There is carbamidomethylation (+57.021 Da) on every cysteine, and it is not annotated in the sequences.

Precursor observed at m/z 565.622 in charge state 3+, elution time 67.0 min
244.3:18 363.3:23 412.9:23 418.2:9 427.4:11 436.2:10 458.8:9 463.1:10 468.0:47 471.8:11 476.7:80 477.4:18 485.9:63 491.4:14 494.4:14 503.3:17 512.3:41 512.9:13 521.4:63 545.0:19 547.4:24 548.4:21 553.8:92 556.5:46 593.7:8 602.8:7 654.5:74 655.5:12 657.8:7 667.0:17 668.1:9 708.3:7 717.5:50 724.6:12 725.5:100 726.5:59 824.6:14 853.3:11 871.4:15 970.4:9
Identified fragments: y6 725.5; y5 654.5; b9^2+ 521.4; b8^2+ 485.9; y6 iso1 726.5; b9-H2O^2+ or a4 512.3; y7^2+ 412.9; y3 363.3; b11^2+ 667.0; b7 871.4; y7 824.6; y4 491.4; y5 iso1 655.5; b7-H2O^2+ 427.4; b7^2+ 436.2; b8 970.4; b10-H2O^2+ 593.7; b10^2+ 602.8; b11-H2O^2+ 657.8
Assignment: EHWSETTVAYQLPK[+6.0201]
ID confidence: high
Molecular formula: C71[13C]6H113N19O24
Monoisotopic mass: 1693.8407 Da
From protein: Glycerol-3-phosphate dehydrogenase [NAD(+)] 2, mitochondrial (GPD2, P41911)
Order taken from the database: E1-T7, L12-K14

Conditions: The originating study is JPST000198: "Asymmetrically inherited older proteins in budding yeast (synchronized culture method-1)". Sample organism: Saccharomyces cerevisiae. The sample: material: mother cells; treatment: alpha-factor synchronization; time: one cell cycle after G1 release; fraction: fraction 8. Proteolysis was carried out with trypsin. These spectra were measured on LTQ Orbitrap. The fragment scans are low resolution (about ±0.5 m/z).